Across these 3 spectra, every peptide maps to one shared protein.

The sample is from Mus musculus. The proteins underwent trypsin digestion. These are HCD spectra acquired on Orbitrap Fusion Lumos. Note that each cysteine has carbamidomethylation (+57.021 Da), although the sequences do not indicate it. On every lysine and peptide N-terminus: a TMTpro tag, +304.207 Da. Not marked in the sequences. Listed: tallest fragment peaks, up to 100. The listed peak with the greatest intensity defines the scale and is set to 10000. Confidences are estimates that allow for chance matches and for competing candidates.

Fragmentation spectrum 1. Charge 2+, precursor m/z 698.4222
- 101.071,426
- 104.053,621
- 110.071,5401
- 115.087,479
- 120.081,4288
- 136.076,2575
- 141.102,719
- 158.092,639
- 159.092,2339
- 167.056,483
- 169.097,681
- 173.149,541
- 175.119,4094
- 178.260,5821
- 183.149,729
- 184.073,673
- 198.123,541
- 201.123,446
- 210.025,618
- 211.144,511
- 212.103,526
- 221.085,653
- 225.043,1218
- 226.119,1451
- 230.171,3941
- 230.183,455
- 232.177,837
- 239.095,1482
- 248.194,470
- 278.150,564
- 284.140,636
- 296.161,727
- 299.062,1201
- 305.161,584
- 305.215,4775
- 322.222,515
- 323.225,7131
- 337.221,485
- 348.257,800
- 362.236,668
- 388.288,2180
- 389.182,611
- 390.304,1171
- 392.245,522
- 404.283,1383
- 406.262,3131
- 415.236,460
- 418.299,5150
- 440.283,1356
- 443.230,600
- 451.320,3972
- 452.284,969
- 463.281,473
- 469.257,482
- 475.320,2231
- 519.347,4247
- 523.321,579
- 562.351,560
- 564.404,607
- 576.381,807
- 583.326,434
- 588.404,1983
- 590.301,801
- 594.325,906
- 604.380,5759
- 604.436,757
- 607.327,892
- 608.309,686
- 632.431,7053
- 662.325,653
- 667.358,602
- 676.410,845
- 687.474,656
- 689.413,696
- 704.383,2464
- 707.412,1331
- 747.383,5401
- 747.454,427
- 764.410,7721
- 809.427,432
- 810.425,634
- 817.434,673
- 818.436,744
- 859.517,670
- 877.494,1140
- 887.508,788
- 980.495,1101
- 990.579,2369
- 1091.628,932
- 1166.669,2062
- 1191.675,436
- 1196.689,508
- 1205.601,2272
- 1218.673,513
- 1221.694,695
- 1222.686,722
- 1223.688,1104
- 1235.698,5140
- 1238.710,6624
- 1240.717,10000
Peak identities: 175.119 = y(1) +R; 469.257 = y(3) +FF; 667.358 = y(5) +PT; 764.410 = y(6) +P; 877.494 = y(7) +I; 990.579 = y(8) +L; 406.262 = b(1) +T; 519.347 = b(2) +L; 632.431 = b(3) +I; 158.092 = y(1)-17; 305.161 = y(2)-17; 747.383 = y(6)-17; 604.436 = a(3); 689.413 = prec-18^2+; 278.150 = PPT-18 internal; 296.161 = PPT internal; 443.230 = PPTF internal; 590.301 = PPTFF internal; 120.081 = imm. F; 305.215 = intact tag
Peptide call: TLIPPTFFR
Confidence in the match: very strong, 99%

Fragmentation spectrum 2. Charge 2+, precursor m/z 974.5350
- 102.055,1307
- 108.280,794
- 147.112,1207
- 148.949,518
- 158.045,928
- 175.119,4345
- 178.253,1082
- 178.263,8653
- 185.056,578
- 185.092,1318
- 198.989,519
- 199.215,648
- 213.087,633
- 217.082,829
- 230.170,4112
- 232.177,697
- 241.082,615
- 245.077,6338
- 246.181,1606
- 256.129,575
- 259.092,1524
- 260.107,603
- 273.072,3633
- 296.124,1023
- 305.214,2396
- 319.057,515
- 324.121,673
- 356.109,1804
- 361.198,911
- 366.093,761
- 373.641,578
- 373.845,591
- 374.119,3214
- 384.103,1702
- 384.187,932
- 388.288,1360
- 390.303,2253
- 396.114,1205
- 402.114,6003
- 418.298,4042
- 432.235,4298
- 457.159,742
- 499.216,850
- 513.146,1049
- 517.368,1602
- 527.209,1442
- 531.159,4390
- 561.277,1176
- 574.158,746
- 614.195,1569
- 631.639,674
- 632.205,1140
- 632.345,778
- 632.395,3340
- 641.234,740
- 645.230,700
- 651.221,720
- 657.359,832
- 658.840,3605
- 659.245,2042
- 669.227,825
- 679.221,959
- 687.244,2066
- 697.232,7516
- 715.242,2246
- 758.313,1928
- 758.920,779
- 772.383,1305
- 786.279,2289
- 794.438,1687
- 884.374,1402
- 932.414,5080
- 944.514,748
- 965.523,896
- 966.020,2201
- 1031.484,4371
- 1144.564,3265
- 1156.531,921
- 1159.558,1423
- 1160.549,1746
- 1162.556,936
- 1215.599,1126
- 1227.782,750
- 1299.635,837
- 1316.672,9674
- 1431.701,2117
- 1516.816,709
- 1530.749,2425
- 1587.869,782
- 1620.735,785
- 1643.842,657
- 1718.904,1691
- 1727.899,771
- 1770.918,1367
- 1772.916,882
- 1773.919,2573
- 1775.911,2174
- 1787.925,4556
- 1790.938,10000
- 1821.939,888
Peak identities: 175.119 = y(1) +R; 361.198 = y(2) +W; 432.235 = y(3) +A; 561.277 = y(4) +E; 884.374 = y(6) +YC; 1316.672 = y(7) +K; 658.840 = y(7)^2+; 1431.701 = y(8) +D; 418.298 = b(1) +L; 517.368 = b(2) +V; 632.395 = b(3) +D; 758.920 = b(7)^2+; 1587.869 = b(8) +A; 794.438 = b(8)^2+; 390.303 = a(1); 965.523 = prec-18^2+; 966.020 = prec-17^2+; 102.055 = imm. E; 305.214 = intact tag
Peptide call: LVDKYCEAWR
Confidence in the match: very strong, 99%

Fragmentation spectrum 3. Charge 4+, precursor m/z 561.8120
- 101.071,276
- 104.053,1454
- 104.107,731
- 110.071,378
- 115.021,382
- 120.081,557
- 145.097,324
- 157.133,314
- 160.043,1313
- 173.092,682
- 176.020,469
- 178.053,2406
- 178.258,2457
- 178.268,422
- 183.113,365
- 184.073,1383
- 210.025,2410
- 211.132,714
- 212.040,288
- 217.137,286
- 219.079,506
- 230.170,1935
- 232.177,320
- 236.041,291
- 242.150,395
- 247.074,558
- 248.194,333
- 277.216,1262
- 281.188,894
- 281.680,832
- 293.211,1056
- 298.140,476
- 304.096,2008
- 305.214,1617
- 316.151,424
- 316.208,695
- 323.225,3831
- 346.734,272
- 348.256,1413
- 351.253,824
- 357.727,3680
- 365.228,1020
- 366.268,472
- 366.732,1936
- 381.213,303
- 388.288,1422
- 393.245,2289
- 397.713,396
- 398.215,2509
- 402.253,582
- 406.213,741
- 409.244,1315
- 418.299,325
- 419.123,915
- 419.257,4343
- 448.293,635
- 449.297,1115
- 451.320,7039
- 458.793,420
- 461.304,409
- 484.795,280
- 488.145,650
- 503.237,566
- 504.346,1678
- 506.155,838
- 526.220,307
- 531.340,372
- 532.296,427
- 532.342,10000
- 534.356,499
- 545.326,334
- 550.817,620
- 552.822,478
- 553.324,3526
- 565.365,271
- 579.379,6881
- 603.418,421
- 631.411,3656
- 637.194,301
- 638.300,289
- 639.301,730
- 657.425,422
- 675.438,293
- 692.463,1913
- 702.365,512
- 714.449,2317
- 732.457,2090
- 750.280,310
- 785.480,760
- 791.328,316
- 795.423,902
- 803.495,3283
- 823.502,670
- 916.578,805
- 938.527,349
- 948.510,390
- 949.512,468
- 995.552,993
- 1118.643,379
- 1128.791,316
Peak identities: 451.320 = y(1) +K; 579.379 = y(2) +Q; 692.463 = y(3) +L; 346.734 = y(3)^2+; 823.502 = y(4) +M; 938.527 = y(5) +D; 995.552 = y(6) +G; 419.257 = b(1) +N; 532.342 = b(2) +L; 631.411 = b(3) +V; 732.457 = b(4) +T; 803.495 = b(5) +A; 916.578 = b(6) +L; 1118.643 = b(8) +SD; 281.680 = y(2)-17^2+; 675.438 = y(3)-17; 714.449 = b(4)-18; 785.480 = b(5)-18; 504.346 = a(2); 603.418 = a(3); 145.097 = TA-28 internal; 173.092 = TA internal; 219.079 = DM-28 internal; 242.150 = LQ internal; 247.074 = DM internal; 298.140 = LSD-18 internal; 304.096 = DMG internal; 316.151 = LSD internal; 419.123 = DMGD internal; 101.071 = imm. Q; 104.053 = imm. M; 305.214 = intact tag
Peptide call: NLVTALSDMGDMLQK
Confidence in the match: very strong, 99%

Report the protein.
Collagen alpha-1(XV) chain (Col15a1, O35206).

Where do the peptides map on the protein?
TLIPPTFFR (81-89), NLVTALSDMGDMLQK (1112-1126), LVDKYCEAWR (1313-1322).

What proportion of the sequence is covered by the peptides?
Sequence coverage: 34/1367 residues, 2%.